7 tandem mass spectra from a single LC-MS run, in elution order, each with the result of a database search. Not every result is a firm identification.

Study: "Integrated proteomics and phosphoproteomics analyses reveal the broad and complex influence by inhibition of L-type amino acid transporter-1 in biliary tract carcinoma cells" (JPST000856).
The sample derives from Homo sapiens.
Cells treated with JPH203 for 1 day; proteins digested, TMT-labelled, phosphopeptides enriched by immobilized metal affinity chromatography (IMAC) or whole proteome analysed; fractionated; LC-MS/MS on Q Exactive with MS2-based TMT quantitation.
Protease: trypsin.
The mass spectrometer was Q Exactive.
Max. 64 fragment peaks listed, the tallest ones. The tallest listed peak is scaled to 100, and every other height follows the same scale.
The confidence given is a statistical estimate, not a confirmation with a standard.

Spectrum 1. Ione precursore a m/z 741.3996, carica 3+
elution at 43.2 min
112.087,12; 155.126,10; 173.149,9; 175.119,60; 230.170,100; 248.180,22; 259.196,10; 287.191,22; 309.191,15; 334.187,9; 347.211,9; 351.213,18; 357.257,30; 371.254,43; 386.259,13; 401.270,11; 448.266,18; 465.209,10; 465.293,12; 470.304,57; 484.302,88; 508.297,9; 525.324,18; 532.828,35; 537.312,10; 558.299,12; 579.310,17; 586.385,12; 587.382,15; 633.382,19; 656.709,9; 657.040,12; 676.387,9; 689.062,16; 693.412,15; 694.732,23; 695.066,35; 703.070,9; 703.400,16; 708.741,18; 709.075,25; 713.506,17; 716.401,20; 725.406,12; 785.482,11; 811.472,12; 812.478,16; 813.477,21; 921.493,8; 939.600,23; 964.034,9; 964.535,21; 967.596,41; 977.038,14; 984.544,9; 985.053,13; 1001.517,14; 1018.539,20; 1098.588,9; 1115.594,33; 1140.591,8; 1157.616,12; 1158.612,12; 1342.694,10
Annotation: y1 at 175.119, y4 at 525.324, y6 at 693.412, y6^2 at 347.211, b1 at 287.191, b3^2 at 371.254, b5 at 967.596, b5^2 at 484.302, b6^2 at 532.828, y4-17 at 508.297, y6-17 at 676.387, y12-98 at 1157.616, y12-98^2 at 579.310, b11-98^2 at 716.401, a1 at 259.196, a3 at 713.506, a5 at 939.600, precursor-98^3 at 708.741, internal-PPR at 351.213, imm. R-17 at 112.087, tag ion at 230.170, precursor-98^3 M+1 at 709.075, y12-98 M+1 at 1158.612
Matches: {"(+229.16)-GPK(+229.16)PEPPGSGS(+79.97)PAPPRR": "85%"}
Protein match: G patch domain-containing protein 8 (GPATCH8, Q9UKJ3)
Taxon: Homo sapiens
Measured neutral mass: 2221.177 Da
Order taken from the database: P2-K3, P4-E5, P7-S11, P12-A13, P14-R16

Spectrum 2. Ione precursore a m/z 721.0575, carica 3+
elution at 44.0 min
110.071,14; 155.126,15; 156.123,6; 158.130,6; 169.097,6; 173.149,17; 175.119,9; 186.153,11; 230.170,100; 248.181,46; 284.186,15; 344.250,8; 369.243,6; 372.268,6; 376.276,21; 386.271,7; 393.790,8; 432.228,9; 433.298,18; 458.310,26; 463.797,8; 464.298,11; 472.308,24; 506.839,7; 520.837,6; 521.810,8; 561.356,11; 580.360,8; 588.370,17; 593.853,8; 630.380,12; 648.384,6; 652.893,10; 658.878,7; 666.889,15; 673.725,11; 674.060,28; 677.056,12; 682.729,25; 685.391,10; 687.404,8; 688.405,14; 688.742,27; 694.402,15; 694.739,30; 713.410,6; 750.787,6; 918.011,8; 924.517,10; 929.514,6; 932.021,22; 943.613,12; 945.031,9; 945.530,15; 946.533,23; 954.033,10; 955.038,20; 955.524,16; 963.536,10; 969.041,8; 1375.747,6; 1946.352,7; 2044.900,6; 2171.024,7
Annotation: y1 at 376.276, y2 at 433.298, y3 at 561.356, y4 at 648.384, b1 at 386.271, b2^2 at 372.268, b4 at 943.613, b4^2 at 472.308, b5^2 at 520.837, b7^2 at 666.889, y4-18 at 630.380, b4-17^2 at 463.797, b6-17^2 at 593.853, precursor-98^3 at 688.405, tag ion at 230.170, precursor-98^3 M+1 at 688.742
Matches: {"(+229.16)-RK(+229.16)AEPYET(+79.97)SQGK(+229.16)": "55%", "(+229.16)-RK(+229.16)AEPYETS(+79.97)QGK(+229.16)": "40%"}
Protein match: Serine/threonine-protein kinase tousled-like 2 (TLK2, Q86UE8)
Taxon: Homo sapiens
Measured neutral mass: 2160.151 Da

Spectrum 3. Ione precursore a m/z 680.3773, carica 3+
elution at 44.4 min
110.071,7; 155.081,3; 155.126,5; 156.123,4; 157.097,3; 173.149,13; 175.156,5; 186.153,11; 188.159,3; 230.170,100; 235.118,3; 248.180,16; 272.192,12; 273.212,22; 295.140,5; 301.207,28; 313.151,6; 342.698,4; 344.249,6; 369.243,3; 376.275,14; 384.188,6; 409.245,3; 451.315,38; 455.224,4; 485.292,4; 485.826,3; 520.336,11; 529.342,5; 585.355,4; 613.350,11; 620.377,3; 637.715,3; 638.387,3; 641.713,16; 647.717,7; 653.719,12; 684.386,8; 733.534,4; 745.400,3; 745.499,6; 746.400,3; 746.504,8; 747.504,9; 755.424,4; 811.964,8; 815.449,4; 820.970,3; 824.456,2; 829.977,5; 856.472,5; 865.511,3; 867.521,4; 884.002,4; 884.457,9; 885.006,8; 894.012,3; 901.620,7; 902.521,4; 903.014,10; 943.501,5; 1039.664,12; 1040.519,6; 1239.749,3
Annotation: y1 at 376.275, y2 at 733.534, y4 at 901.620, y4^2 at 451.315, b1 at 301.207, b3 at 485.292, b4 at 613.350, b5 at 684.386, b6 at 755.424, y5-98^2 at 485.826, y6-98^2 at 529.342, y12-98^2 at 820.970, b9-98 at 1040.519, a1 at 273.212, a4 at 585.355, precursor-98^3 at 647.717, internal-PSQ-18 at 295.140, internal-PSQ at 313.151, internal-PSQA at 384.188, internal-PSQAA at 455.224, tag ion at 230.170
Matches: {"(+229.16)-APSQAAESS(+79.97)PAK(+229.16)K(+229.16)": "98%"}
Protein match: RalBP1-associated Eps domain-containing protein 2 (REPS2, Q8NFH8)
Taxon: Homo sapiens
Measured neutral mass: 2038.110 Da
Order taken from the database: P2-S3, E7-S9, P10-A11

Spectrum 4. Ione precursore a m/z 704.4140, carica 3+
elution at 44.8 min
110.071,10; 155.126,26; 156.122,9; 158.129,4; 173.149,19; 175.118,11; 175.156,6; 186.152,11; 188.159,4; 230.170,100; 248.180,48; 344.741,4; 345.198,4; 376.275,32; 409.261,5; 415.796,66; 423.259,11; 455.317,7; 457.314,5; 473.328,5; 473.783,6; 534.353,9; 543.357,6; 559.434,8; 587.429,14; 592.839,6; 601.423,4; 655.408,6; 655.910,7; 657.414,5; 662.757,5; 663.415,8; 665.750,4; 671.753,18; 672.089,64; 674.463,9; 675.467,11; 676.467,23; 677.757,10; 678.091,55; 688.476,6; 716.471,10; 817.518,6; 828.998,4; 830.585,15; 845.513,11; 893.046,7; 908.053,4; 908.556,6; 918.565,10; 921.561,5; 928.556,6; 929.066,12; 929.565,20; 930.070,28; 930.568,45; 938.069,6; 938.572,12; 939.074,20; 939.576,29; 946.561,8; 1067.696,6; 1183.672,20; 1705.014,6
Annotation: y1 at 376.275, y3 at 830.585, y3^2 at 415.796, b1 at 587.429, b2 at 716.471, b3 at 845.513, b3^2 at 423.259, b4 at 946.561, b4^2 at 473.783, y4-98^2 at 457.314, y6-98 at 1067.696, y6-98^2 at 534.353, b4-18 at 928.556, b7-98 at 1183.672, a1 at 559.434, a2 at 688.476, a3 at 817.518, a4 at 918.565, precursor-98^3 at 671.753, tag ion at 230.170
Matches: {"(+229.16)-K(+229.16)EETPGT(+79.97)PK(+229.16)K(+229.16)": "99%"}
Protein match: Translocation protein SEC62 (SEC62, Q99442)
Taxon: Homo sapiens
Measured neutral mass: 2110.220 Da
Order taken from the database: P5-T7, P8-K9

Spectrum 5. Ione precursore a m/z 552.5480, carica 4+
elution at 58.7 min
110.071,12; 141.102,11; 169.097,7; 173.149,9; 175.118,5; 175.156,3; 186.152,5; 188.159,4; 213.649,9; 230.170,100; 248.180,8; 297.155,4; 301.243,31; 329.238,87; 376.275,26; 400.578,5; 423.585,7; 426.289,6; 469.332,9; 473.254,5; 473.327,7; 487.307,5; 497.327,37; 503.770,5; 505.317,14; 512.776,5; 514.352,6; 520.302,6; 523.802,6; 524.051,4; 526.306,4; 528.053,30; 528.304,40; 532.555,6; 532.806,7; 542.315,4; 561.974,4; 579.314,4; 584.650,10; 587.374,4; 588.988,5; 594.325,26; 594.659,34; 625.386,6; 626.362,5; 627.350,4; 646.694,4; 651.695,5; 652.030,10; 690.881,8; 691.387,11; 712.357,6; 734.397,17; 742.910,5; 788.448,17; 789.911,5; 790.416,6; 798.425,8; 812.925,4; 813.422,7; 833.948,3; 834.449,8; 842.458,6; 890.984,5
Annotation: y1 at 376.275, y2 at 505.317, y4 at 788.448, y7^3 at 400.578, b1 at 329.238, b2 at 426.289, b3 at 497.327, b4 at 625.386, y2-18 at 487.307, y6-17^2 at 542.315, y10-98^2 at 742.910, y12-98^2 at 842.458, y13-98^2 at 890.984, a1 at 301.243, a3 at 469.332, precursor-98^4 at 528.053, internal-PAQ at 297.155, tag ion at 230.170, precursor-98^4 M+1 at 528.304
Matches: {"(+229.16)-VPAQS(+79.97)ESVRRPWEK(+229.16)": "60%", "(+229.16)-VPAQSES(+79.97)VRRPWEK(+229.16)": "40%"}
Protein match: Vasodilator-stimulated phosphoprotein (VASP, P50552)
Taxon: Homo sapiens
Measured neutral mass: 2206.163 Da

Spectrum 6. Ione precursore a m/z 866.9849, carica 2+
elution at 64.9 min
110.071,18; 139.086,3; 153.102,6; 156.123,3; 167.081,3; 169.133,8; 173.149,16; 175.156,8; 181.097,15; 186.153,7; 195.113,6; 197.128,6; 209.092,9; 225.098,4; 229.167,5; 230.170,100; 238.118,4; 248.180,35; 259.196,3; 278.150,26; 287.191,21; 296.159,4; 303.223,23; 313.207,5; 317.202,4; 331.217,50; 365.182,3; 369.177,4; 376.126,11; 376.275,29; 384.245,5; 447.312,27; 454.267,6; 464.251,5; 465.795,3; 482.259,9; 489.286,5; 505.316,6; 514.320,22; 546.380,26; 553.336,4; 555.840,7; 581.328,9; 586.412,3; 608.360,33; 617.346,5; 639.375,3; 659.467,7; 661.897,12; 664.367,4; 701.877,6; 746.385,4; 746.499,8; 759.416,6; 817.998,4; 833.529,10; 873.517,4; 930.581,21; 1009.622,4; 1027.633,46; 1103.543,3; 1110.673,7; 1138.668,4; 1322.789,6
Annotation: y1 at 376.275, y2 at 447.312, y3 at 546.380, y4 at 659.467, y5 at 746.499, y6 at 833.529, y7 at 930.581, y7^2 at 465.795, y8 at 1027.633, y8^2 at 514.320, y11^2 at 701.877, b1 at 331.217, y8-18 at 1009.622, y8-18^2 at 505.316, y9-98 at 1110.673, y9-98^2 at 555.840, b4-98 at 608.360, a1 at 303.223, precursor-98^2 at 817.998, internal-PP at 195.113, internal-PPSS at 369.177, internal-PPT(+79.97) at 376.126, internal-PPSSI at 482.259, internal-PPSSIV at 581.328, tag ion at 230.170
Matches: {"(+229.16)-TPPT(+79.97)PPSSIVAK(+229.16)": "98%"}
Protein match: PHD finger protein 12 (PHF12, Q96QT6)
Taxon: Homo sapiens
Measured neutral mass: 1731.955 Da
Order taken from the database: P2-T4

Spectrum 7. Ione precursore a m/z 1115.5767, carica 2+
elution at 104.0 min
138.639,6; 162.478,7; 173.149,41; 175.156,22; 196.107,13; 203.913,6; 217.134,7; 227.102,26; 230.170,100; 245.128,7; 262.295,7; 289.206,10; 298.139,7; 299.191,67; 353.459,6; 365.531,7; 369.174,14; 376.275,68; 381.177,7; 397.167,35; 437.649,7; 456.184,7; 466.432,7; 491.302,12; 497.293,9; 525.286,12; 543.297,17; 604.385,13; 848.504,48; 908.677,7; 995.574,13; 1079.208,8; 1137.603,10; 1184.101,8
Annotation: y1 at 376.275, y2 at 491.302, y3 at 604.385, y5 at 848.504, y6 at 995.574, b1 at 397.167, b3-98 at 525.286, b9-98 at 1137.603, a1 at 369.174, internal-PEA at 298.139, tag ion at 230.170
Matches: {"(+229.16)-S(+79.97)PEPEATLTFPFLDK(+229.16)": "98%"}
Protein match: LIM and calponin homology domains-containing protein 1 (LIMCH1, Q9UPQ0)
Taxon: Homo sapiens
Measured neutral mass: 2229.139 Da
Order taken from the database: P2-T9, P11-F12